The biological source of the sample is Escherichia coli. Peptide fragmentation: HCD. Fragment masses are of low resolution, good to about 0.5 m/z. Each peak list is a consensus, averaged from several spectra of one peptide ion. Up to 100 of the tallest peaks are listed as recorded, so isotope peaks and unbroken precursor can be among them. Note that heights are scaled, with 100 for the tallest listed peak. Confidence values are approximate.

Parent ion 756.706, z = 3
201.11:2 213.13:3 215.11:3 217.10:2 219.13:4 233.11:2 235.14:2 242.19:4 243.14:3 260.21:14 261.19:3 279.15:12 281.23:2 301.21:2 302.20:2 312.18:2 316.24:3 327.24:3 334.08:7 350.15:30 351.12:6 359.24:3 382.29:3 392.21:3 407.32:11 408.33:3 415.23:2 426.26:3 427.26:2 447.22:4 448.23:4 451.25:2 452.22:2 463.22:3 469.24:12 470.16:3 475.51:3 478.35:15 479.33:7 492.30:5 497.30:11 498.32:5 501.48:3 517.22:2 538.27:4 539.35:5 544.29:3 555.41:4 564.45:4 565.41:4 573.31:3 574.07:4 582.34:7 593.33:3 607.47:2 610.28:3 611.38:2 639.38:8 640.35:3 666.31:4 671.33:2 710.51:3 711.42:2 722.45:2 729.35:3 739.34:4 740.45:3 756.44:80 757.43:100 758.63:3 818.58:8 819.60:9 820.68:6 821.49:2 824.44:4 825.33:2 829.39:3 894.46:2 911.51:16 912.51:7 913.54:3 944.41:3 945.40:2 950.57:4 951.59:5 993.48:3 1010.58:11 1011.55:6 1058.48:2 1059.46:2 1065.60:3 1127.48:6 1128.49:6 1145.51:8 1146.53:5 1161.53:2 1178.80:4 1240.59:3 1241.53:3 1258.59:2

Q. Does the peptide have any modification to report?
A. Yes, list acetylation on the N-terminus.

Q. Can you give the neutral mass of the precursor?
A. M = (m/z − 1.00728) × 3 = 2267.096 Da.

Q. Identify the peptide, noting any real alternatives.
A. (ac)-STLGHQYDNSLVSNAFGFLR (almost certain)

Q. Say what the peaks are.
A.
213.13: b2-H2O+
316.24: a3+
415.23: b7++
492.30: y4+
538.27: b5+
564.45: b10-H2O++
573.31: b10++
639.38: y5+
640.35: y5+ isotope
666.31: b6+
710.51: y6+
824.44: y7+
825.33: y7+ isotope
829.39: b7+
894.46: y8-NH3+
911.51: y8+
912.51: y8+ isotope
944.41: b8+
945.40: b8+ isotope
1010.58: y9+
1011.55: y9+ isotope
1058.48: b9+
1145.51: b10+
1146.53: b10+ isotope
1258.59: b11+

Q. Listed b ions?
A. b5, b6, b7, b8, b9, b10 and b11.